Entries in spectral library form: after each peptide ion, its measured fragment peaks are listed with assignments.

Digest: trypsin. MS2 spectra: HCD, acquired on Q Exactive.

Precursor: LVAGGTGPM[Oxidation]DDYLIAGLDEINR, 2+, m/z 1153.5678
175.118 15 y1
185.164 7 a2
213.159 7 b2
269.124 3
277.085 6
287.134 3 internal AGGT
289.160 15 y2
290.144 3
341.218 4 b4
378.130 3
382.206 3
400.218 4
402.245 7 y3
437.213 4
446.234 4
461.168 3
471.291 3 a6
481.276 6 b6-H2O
499.286 4 b6
528.311 3
531.286 16 y4
538.295 7 b7-H2O
600.274 6
607.237 3
630.357 3
646.313 25 y5
673.327 3
728.329 11
759.397 8 y6
760.388 3
799.371 13
800.395 3 b9
808.317 3
816.417 60 y7
872.444 3
875.915 12 y15++
887.454 100 y8
904.425 8 y16++
915.409 4
928.413 11
954.948 5 y17++
960.467 3
963.357 3
974.460 4 y18-H2O++
983.462 8 y18++
999.449 25
1000.543 43 y9
1002.969 5 y19-H2O++
1005.391 4
1011.971 9 y19++
1015.494 4 y20-CH4SO++
1029.983 3
1030.461 5
1038.484 9 y20-H2O++
1047.490 15 y20++
1076.444 3
1098.515 14
1112.554 3
1113.625 23 y10
1118.469 3
1121.557 3
1135.563 5
1136.532 4
1144.563 12 p-H2O++
1146.024 3
1175.496 5 b12-H2O
1189.506 5
1193.502 4 b12
1207.536 5
1211.604 7
1218.609 3
1254.648 3
1261.564 3
1276.687 14 y11
1278.613 3
1288.583 6 b13-H2O
1298.630 11
1306.591 5 b13
1309.546 3
1369.658 5
1391.707 12 y12
1401.666 4 b14-H2O
1419.681 6 b14
1469.747 4
1490.718 3 b15
1506.735 11 y13
1529.703 7
1570.804 7
1644.728 4
1653.770 3 y14
1669.853 3
1686.815 7
1701.747 18
1743.849 6 y16-CH4SO
1750.826 18 y15
1807.845 20 y16
1829.789 4
1908.906 4 y17
1930.839 4
2022.948 3 y19
Conf.: 99%

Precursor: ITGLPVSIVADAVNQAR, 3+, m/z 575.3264
120.080 9
129.065 3
136.075 7
142.122 3
143.117 11 internal GL-CO
157.133 13
159.076 7 internal TG
169.133 15
171.112 8 internal GL
173.128 4 internal SI-CO
175.118 18 y1
185.128 10
185.164 3
187.071 7 internal AD
187.144 19 a2
197.128 15 b2-H2O
200.102 2 internal QA
201.122 14 internal SI
215.138 21 b2
216.096 3
227.174 3
229.118 8
243.108 8 internal NQ
246.155 11 y2
254.149 18 b3-H2O
258.108 3 internal ADA
263.137 13
266.148 13 internal PVS-H2O
268.164 3 internal GLP
272.160 12 b3
284.160 13 internal PVS
286.139 7 internal VAD
294.165 4 y5++
300.191 3 internal VSI
311.169 4
313.184 4
315.128 3
325.696 7
326.142 3
329.181 3
341.178 3
342.201 9
344.155 2
357.177 4 internal VADA
357.247 18 a4
374.213 12 y3
379.233 10
382.236 14
385.244 14 b4
391.241 2
397.244 9 internal LPVS
427.718 4
428.216 4
436.251 3
440.213 3
440.778 8
454.263 11
463.239 10
468.281 3
471.230 7 y4-NH3
488.256 68 y4
496.310 8 internal PVSIV
498.263 3
519.782 3 y10-H2O++
555.315 3
567.345 8 internal PVSIVA
581.362 3 b6
587.324 55 y5
627.307 11
633.835 9
640.397 4 a7
650.385 35 b7-H2O
658.359 49 y6
666.412 3
667.343 3
668.401 19 b7
670.373 4 y13++
682.375 8
685.341 3
708.329 3
726.369 15
763.469 13 b8-H2O
769.404 7
773.386 88 y7
780.415 3
781.489 22
782.477 11
797.413 3
798.432 3
827.400 3 y8-NH3
844.424 100 y8
854.434 44
887.499 3
925.470 28
943.493 38 y9
950.527 12
1038.555 3
1056.576 3 y10
1143.605 13 y11
1153.573 8
Conf.: 99%

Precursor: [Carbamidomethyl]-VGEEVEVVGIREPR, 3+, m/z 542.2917
120.081 22
124.075 9
129.102 100 a1
130.086 4
136.075 26
143.118 5 internal GI-CO
147.112 8
157.133 4
169.096 8
171.112 4 internal GI
173.127 5
175.118 15 y1
181.060 4
185.091 3
185.128 4
185.164 5
186.086 4
186.123 8 a2
187.071 4 internal GE
194.080 3
199.071 4
199.180 4
201.122 5
204.134 3
213.158 3
214.118 12 b2
215.139 3
217.080 13
235.107 6
242.148 3
244.128 4
245.076 21
246.181 4
252.096 6
263.102 6
272.171 35 y2
280.092 3
283.142 3
286.138 3
294.180 9
297.118 16
298.143 4
299.138 8
310.176 3
313.150 3
315.165 3 a3
318.156 4
330.174 3
343.161 5 b3
358.160 8 internal EEV
396.227 3
410.201 9
416.260 4
448.241 3
457.247 3
463.281 6 y8++
473.247 3
480.734 3
487.297 4
489.245 13
509.932 4
525.278 3
527.803 13 y9++
533.259 4
533.795 3
534.292 3
572.273 4
574.329 20
577.335 19 y10++
578.347 4
597.258 3
611.299 10
612.304 12
632.849 3 y11-H2O++
641.857 23 y11++
672.366 4
673.397 17
685.344 4
697.370 5 y12-H2O++
706.378 35 y12++
710.396 3 y6-NH3
716.357 3
724.385 8
725.385 10
734.888 97 y13++
740.888 13
747.312 4
750.265 4
767.286 5
786.481 5
809.452 4
837.470 4
838.471 10
839.410 3
886.418 4
904.433 4
956.505 5
975.464 4
1140.583 3
1197.609 9
Conf.: 85%